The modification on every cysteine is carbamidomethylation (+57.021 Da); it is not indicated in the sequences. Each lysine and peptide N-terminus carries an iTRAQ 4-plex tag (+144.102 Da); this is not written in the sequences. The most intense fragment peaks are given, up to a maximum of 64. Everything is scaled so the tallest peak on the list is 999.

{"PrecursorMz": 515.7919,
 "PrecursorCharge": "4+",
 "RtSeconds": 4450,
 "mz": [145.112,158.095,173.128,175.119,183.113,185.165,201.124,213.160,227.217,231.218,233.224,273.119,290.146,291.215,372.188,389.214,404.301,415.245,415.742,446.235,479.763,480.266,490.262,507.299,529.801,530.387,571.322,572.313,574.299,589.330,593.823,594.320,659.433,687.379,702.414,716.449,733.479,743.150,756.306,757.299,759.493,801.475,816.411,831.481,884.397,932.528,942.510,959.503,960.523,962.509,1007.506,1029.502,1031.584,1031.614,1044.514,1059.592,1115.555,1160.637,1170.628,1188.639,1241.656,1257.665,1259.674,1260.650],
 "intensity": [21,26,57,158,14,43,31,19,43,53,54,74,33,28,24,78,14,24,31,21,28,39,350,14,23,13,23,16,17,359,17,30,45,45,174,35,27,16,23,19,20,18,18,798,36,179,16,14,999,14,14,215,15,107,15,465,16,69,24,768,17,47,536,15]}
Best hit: LKEGDEVEAVIVTVDR
Certainty: near certain
Modified residues: only the fixed ones; Chemical formula: C84[13C]6H154N22[15N]2O30; Theoretical neutral mass: 2059.1405 Da; Matched intensity: 83%; Bonds covered: 14 of 15; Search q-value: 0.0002; Residues whose order the peaks leave open: L1-K2
Marked peaks: 158.095: y1-NH3, 173.128: internal-VT-CO, 175.119: y1, 183.113: internal-VT-H2O, 185.165: internal-VI-CO, 201.124: internal-VT, 213.160: internal-VI, 273.119: y2-NH3, 290.146: y2, 372.188: y3-NH3, 389.214: y3, 490.262: y4, 530.387: b2, 571.322: y5-H2O, 574.299: internal-KEGD, 589.330: y5, 659.433: b3, 702.414: y6, 716.449: b4, 801.475: y7, 831.481: b5, 932.528: a6, 942.510: b6-H2O, 960.523: b6, 1059.592: b7, 1160.637: a8, 1170.628: b8-H2O, 1188.639: b8, 1241.656: b9-H2O, 1259.674: b9

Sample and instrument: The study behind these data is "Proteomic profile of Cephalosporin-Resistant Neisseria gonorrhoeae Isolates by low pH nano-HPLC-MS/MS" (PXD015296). The sample originates from Neisseria gonorrhoeae. Sample conditions: material: cells; medium: GC agar; time: 20 h growth; extract: whole-cell lysate, tryptic peptides; itraq channels: reference strain ATCC 49226 (114) and three cephalosporin-resistant clinical isolates (115, 116, 117). Enzyme: trypsin. Run on Q Exactive.